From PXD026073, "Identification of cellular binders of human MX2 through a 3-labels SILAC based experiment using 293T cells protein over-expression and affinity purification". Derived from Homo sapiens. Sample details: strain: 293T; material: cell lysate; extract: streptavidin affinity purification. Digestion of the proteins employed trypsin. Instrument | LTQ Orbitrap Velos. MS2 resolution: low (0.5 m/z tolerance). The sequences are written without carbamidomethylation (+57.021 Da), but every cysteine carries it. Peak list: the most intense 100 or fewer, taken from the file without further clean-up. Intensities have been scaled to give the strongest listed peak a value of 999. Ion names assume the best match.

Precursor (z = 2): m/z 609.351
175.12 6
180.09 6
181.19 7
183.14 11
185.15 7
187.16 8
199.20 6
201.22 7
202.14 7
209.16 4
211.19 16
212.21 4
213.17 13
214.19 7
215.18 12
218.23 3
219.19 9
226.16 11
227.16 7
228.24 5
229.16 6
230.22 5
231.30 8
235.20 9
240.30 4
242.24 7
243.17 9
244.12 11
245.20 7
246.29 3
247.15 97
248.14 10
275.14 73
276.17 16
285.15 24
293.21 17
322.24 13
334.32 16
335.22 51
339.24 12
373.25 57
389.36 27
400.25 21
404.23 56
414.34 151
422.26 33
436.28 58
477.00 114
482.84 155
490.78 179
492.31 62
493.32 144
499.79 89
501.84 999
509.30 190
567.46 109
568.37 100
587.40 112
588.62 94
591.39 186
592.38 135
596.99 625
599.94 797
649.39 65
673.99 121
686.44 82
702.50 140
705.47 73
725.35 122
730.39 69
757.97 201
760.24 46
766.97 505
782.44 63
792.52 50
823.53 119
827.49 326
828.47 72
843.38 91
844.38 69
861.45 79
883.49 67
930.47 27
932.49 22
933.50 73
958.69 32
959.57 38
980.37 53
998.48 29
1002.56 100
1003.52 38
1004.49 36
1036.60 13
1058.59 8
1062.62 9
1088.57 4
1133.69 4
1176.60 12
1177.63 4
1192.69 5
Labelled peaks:
mz,ion
335.22,y3
436.28,y4
493.32,y5
705.47,y7
933.50,y9
285.15,b3
400.25,b4
725.35,b7
782.44,b8
883.49,b9
980.37,b10
599.94,parent-18^2+
Top candidate: NGIDILVGTPGR[Label:13C(6)] (confidence 0.85)
Intensity explained: 20% | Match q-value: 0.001